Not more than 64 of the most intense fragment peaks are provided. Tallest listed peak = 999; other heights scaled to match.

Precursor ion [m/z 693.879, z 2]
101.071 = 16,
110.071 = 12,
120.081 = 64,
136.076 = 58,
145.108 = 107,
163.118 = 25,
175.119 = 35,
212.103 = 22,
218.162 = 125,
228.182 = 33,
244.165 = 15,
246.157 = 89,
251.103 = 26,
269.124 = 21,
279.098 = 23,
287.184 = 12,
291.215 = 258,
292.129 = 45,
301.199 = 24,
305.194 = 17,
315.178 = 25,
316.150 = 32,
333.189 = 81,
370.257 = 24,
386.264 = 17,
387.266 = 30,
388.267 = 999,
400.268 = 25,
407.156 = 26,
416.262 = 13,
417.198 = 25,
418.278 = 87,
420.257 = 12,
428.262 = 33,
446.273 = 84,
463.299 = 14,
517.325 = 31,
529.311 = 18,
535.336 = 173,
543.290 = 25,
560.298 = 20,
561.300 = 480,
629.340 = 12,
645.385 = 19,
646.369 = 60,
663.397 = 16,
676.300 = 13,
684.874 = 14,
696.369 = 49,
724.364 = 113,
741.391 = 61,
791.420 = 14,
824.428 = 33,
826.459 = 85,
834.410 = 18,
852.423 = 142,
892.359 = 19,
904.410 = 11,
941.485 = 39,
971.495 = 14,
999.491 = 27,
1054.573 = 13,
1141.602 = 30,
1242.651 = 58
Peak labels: y1 291.215, y2 388.267, y3 535.336, y4 663.397, y5 826.459, y6 941.485, y7 1054.573, y8 1141.602, b1 246.157, b2 333.189, b3 446.273, b4 561.300, b5 724.364, b6 852.423, b7 999.491, y2-H2O 370.257, y3-H2O 517.325, y4-H2O 645.385, y4-NH3 646.369, b2-H2O 315.178, b3-H2O 428.262, b4-H2O 543.290, b6-H2O 834.410, a1 218.162, a2 305.194, a3 418.278, a5 696.369, a6 824.428, a7 971.495, precursor-H2O++ 684.874, int(DY-CO) 251.103, int(DY) 279.098, int(YQ) 292.129, int(SLD) 316.150, int(DYQ) 407.156, immonium Q 101.071, immonium F 120.081, immonium Y 136.076, intact tag 145.108
ID: [iTRAQ4plex]-TSLDYQFPK[iTRAQ4plex] [confident]
Modified residues: an iTRAQ 4-plex tag on the N-terminus and an iTRAQ 4-plex tag on K9; Monoisotopic mass: 1385.7435 Da; Matched intensity: 86%; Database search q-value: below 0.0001; Protein's organism: Mus musculus; Observed mass: 1385.743 Da; Residues the ladder does not order: none

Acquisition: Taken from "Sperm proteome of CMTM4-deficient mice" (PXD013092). Source species: Mus musculus. Recorded for this sample: material: sperm; itraq mix: Cmtm4 knockout and wild type. Proteolysis was carried out with trypsin. The peptides were measured on Q Exactive.